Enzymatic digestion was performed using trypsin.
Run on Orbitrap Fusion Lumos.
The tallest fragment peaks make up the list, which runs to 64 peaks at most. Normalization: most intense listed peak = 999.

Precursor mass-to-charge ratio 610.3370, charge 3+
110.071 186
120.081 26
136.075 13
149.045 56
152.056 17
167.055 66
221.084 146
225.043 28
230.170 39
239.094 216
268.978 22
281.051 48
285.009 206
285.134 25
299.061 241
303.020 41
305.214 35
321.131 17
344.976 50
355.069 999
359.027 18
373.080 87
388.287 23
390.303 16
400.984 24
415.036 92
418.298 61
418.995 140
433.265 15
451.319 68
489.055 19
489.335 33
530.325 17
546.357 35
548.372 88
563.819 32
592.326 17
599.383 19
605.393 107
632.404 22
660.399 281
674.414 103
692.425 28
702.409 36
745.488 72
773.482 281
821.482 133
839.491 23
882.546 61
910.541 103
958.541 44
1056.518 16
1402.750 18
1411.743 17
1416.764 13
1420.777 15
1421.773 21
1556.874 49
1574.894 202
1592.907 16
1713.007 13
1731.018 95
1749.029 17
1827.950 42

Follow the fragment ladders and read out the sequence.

Given a precursor m/z of 610.3370 and a charge of 3+, the neutral mass equals 1827.989 Da.

For the y series, read from the C-terminus and start from water plus a proton (19.018):
y1 451.319: +432.301 = K(+304.21)
y2 548.372: +97.053 = P
y3 605.393: +57.021 = G
y 1056.518: +451.125 = residues not identified by this step
From the last y ion to the whole peptide (MH+): 772.48 = residues not identified by this step

Here is the b series, read from the N-terminus and starting from a proton (1.007):
b1 418.298: +417.291 = L/I with the terminal +304.21
b2 489.335: +71.037 = A
b3 546.357: +57.022 = G
b4 660.399: +114.042 = N
b5 773.482: +113.083 = L/I
b6 910.541: +137.059 = H

From b 910.541, y 605.393 and the neutral mass: 314.07 = residues not identified by this step

Sequence with mass gaps: (+304.21)-LAGNLH[gap 314.07]GPK(+304.21). Leu and Ile weigh the same, so both are written L.

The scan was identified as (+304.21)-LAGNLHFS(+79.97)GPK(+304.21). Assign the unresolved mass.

314.07 = FS(+79.97) (calculated 314.067)
The peptide's calculated mass is 1827.989 Da.

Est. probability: 99%
Interpreted peaks:
* 451.32 = y1
* 548.37 = y2
* 605.39 = y3
* 1056.52 = y6
* 418.30 = b1
* 489.34 = b2
* 546.36 = b3
* 660.40 = b4
* 773.48 = b5
* 910.54 = b6
* 674.41 = y4-H3PO4
* 821.48 = y5-H3PO4
* 958.54 = y6-H3PO4
* 563.82 = b8-H3PO4^2
* 592.33 = b9-H3PO4^2
* 390.30 = a1
* 632.40 = a4
* 745.49 = a5
* 882.55 = a6
* 110.07 = immonium H
* 120.08 = immonium F
* 305.21 = whole tag